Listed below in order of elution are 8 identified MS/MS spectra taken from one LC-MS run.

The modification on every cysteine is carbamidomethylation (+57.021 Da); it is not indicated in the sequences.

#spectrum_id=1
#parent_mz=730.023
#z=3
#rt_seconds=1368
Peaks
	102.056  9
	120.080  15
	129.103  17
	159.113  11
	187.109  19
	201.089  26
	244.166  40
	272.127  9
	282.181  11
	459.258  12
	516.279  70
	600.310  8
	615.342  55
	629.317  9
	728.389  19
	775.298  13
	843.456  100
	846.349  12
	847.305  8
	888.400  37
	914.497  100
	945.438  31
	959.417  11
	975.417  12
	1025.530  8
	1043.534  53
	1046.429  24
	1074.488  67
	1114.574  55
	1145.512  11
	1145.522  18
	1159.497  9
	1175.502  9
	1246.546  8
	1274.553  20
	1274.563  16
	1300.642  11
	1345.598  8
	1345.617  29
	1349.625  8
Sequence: VSIKDGQCGEAEAIDVGSQPK
Confidence in the match: very high
Order taken from the database: V1-S2, I3-Q7, I14-D15, S18-Q19, P20-K21
Peak annotations: y8 at 843.456, y9 at 914.497, y5 at 516.279, b10 at 1074.488, y11 at 1114.574, y6 at 615.342, y10 at 1043.534, y2 at 244.166, b9 at 945.438, b7 at 728.389, b2 at 187.109, b11 at 1145.522, y1-18 at 129.103, b12 at 1274.563, y4 at 459.258, b3-18 at 282.181, y13 at 1300.642, a2 at 159.113, imm E at 102.056, y10-18 at 1025.530, b13 at 1345.598

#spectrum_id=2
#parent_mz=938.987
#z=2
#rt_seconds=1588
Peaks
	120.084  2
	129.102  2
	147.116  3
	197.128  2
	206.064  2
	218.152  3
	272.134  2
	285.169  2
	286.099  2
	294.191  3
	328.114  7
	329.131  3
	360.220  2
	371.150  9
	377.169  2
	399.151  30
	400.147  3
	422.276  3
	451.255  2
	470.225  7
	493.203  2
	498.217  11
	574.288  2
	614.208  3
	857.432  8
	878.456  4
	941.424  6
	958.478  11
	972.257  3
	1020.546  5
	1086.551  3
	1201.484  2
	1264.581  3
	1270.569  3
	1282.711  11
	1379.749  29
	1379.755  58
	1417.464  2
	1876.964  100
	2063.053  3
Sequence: [-17.0265]-QTDAVPPVKTPEEAAAAAK
Confidence in the match: high
Order taken from the database: Q1-D3, P7-K9, P11-A15, A18-K19
Peak annotations: precursor at 1876.964, y14 at 1379.755, b4 at 399.151, b5 at 498.217, y10 at 958.478, y13 at 1282.711, y9 at 857.432, a5 at 470.225, b3 at 328.114, b10 at 1020.546, y2 at 218.152, int PPVK at 422.276, y1-18 at 129.102, y4 at 360.220

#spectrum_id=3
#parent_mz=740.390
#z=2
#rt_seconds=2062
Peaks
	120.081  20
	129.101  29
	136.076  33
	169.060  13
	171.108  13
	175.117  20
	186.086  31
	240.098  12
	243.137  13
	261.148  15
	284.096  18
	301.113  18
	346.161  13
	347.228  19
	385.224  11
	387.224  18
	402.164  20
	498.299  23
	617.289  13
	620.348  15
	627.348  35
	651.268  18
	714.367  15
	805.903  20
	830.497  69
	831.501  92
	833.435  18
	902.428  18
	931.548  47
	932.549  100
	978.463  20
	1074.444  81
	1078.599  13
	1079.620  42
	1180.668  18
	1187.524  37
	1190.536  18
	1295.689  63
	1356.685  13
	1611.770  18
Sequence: GQDTFTPISSVLSK
Confidence in the match: high
Taxon: Cucumis melo
Order taken from the database: G1-Q2, P7-V11, L12-K14
Peak annotations: y8 at 830.497, y9 at 931.548, b2 at 186.086, y1-18 at 129.101, imm F at 120.081, b4 at 402.164, y3 at 347.228, b3 at 301.113, int ISSV at 387.224, b2-17 at 169.060, y10 at 1078.599

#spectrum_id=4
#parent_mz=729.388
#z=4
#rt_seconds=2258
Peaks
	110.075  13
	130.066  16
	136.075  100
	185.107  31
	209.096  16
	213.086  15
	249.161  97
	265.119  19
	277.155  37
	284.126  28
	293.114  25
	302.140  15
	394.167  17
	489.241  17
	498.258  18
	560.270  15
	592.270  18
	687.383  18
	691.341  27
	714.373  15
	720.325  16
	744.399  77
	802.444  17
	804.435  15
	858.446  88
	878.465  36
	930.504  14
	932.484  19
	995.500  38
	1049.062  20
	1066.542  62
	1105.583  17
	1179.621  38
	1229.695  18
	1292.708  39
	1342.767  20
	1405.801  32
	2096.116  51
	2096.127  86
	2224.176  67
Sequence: IYETAIGAPEDHLVIILAHNGPTGLGSR
Confidence in the match: high
Order taken from the database: I1-Y2, E3-I6, G7-A8, P9-V14, P22-R28
Peak annotations: imm Y at 136.075, a2 at 249.161, y9 at 858.446, y20 at 2096.127, y8 at 744.399, y22 at 2224.176, y11 at 1066.542, y13 at 1292.708, y12 at 1179.621, y10 at 995.500, b2 at 277.155, y14 at 1405.801, int PEDHLV at 691.341, int YE at 293.114, int YE-28 at 265.119, int PEDHL at 592.270, y10(2+) at 498.258, y7 at 687.383, b4-18 at 489.241, b21-18(2+) at 1105.583, b5-18 at 560.270, y3-17 at 302.140

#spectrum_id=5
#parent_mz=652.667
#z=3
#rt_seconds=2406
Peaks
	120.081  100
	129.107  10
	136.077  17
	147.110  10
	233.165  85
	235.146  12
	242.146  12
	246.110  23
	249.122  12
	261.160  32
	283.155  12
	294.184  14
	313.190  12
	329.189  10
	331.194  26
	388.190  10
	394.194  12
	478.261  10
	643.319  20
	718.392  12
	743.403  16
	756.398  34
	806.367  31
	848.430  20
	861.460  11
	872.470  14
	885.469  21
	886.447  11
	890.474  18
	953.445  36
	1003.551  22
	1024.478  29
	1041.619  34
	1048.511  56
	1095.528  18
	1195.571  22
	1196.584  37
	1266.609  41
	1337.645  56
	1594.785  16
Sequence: LFTSGIAAFYEGFYKNK
Confidence in the match: very high
Taxon: Cucumis melo
Order taken from the database: L1-F2, S4-I6, Y10-E11, G12-K15
Peak annotations: imm F at 120.081, a2 at 233.165, y11 at 1337.645, y8 at 1048.511, y10 at 1266.609, y6 at 756.398, b2 at 261.160, y9 at 1195.571, b15(2+) at 848.430, b9-18 at 890.474, imm Y at 136.077, b8-18 at 743.403, y14 at 1594.785, int FT at 249.122, y1 at 147.110

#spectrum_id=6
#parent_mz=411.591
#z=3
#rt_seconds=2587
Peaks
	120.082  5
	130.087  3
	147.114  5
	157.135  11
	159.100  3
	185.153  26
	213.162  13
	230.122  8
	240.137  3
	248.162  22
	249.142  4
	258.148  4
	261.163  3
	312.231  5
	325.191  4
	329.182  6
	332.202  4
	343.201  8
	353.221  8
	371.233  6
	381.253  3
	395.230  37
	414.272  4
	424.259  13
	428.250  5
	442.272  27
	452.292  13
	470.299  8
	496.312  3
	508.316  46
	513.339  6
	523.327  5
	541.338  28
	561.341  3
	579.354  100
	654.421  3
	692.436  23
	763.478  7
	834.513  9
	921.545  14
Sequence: LVVSAAIALFTK
Confidence in the match: very high
Taxon: Cucumis melo
Order taken from the database: L1-V2
Peak annotations: y5 at 579.354, y4 at 508.316, y3 at 395.230, b6 at 541.338, y6 at 692.436, y2 at 248.162, y9 at 921.545, b5-18 at 452.292, b2 at 213.162, y8 at 834.513, b5 at 470.299, int SAAI at 343.201, y7 at 763.478, a6 at 513.339, int VSAA at 329.182, y1 at 147.114, imm F at 120.082, b6-18 at 523.327, b3 at 312.231, int VSA at 258.148, int ALF at 332.202, b4-18 at 381.253, y5-18 at 561.341, int VSA-18 at 240.137, int LF at 261.163, b7 at 654.421, y1-17 at 130.087

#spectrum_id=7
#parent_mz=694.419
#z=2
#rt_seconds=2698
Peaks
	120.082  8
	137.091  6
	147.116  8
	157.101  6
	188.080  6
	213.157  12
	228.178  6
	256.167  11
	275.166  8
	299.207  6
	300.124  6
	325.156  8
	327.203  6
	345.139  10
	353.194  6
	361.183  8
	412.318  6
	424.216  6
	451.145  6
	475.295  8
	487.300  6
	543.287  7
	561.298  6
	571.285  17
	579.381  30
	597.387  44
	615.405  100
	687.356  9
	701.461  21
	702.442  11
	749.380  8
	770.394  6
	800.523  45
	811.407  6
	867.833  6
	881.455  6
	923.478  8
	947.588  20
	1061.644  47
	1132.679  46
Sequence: VGVANFVTLLVQK
Confidence in the match: high
Taxon: Cucumis melo
Order taken from the database: V1-G2, T8-Q12
Peak annotations: y9 at 1061.644, y10 at 1132.679, y7 at 800.523, y6 at 701.461, y8 at 947.588, b6-17 at 571.285, b3 at 256.167, imm F at 120.082, y1 at 147.116, b2 at 157.101, a4 at 299.207, b4 at 327.203, b5-17 at 424.216

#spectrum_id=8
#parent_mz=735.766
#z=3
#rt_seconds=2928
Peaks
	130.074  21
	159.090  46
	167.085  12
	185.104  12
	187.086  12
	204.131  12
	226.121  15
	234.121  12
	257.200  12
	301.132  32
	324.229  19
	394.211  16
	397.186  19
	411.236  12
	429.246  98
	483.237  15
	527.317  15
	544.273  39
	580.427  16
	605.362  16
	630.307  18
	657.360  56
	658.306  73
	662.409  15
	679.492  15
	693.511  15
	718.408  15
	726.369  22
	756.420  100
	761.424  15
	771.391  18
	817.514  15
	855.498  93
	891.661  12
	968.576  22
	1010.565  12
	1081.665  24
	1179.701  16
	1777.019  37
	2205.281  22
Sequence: [-17.0265]-QVWNFIKKPLLVVLDPQGK
Confidence in the match: very high
Taxon: Cucumis melo
Order taken from the database: Q1-W3, N4-F5, K7-P9, P16-Q17, G18-K19
Peak annotations: y7 at 756.420, y4 at 429.246, y8 at 855.498, b5 at 658.306, y6 at 657.360, imm W at 159.090, y5 at 544.273, b15 at 1777.019, int WN at 301.132, y10 at 1081.665, y9 at 968.576, precursor at 2205.281, b3 at 397.186, int PLL at 324.229, b6 at 771.391, a5 at 630.307, int PQ at 226.121, b8-17 at 1010.565, y2 at 204.131, int KK at 257.200, y4-18 at 411.236

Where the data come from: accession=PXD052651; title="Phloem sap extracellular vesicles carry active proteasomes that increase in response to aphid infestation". In terms of species, the sample is from Cucumis melo var. momordica. Phloem sap EVs purified, processed by automated SP3 on carboxylate magnetic beads, trypsin digested; nanoLC C18 60 min gradient on TripleTOF 6600plus, data-dependent acquisition. The sample: material: phloem sap extracellular vesicles. Proteins were digested with trypsin. Instrument | TripleTOF 5600.